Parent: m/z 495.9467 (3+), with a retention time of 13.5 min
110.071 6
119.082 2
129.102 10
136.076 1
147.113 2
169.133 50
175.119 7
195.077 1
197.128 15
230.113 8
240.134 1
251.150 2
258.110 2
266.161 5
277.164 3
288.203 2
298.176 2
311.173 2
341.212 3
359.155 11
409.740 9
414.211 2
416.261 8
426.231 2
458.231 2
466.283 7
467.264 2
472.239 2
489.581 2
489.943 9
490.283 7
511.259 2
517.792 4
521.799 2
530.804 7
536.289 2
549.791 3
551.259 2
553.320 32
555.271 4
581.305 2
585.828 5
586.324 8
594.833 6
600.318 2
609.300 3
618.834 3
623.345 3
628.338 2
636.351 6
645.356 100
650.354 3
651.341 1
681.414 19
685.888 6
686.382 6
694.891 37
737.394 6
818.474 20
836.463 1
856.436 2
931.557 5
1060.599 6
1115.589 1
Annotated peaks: y1 +R = 175.119, y2 +L = 288.203, y3 +Q = 416.261, y4 +H = 553.320, y4 2+ = 277.164, y5 +K = 681.414, y5 2+ = 341.212, y6 +H = 818.474, y6 2+ = 409.740, y7 +I = 931.557, y7 2+ = 466.283, y8 +E = 1060.599, y8 2+ = 530.804, y9 2+ +Q = 594.833, y10 2+ +T = 645.356, y11 2+ +V = 694.891, b2 +PV = 197.128, b3 +T = 298.176, b4 +Q = 426.231, b5 +E = 555.271, b8 2+ +IHK = 467.264, y4-NH3 = 536.289, y8-H2O 2+ = 521.799, y9-H2O 2+ = 585.828, y9-NH3 2+ = 586.324, y10-H2O 2+ = 636.351, y11-H2O 2+ = 685.888, y11-NH3 2+ = 686.382, b6-H2O = 650.354, b6-NH3 = 651.341, a2 = 169.133, parent-H2O 3+ = 489.943, TQ internal = 230.113, IH internal = 251.150, QE internal = 258.110, HK internal = 266.161, TQE internal = 359.155, TQEI internal = 472.239, imm H = 110.071
Possible identities:
* PVTQEIHKHQLR, 0.99
Modified residues: none
Calculated monoisotopic mass: 1484.8212 Da
Error: -2.0 ppm
Share of listed intensity explained: 86%
Bond coverage: 11 of 11
Residues whose order the peaks leave open: none

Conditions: Sample details: run type: standard. Method used for fragmentation: HCD. The sample consists of synthetic peptides.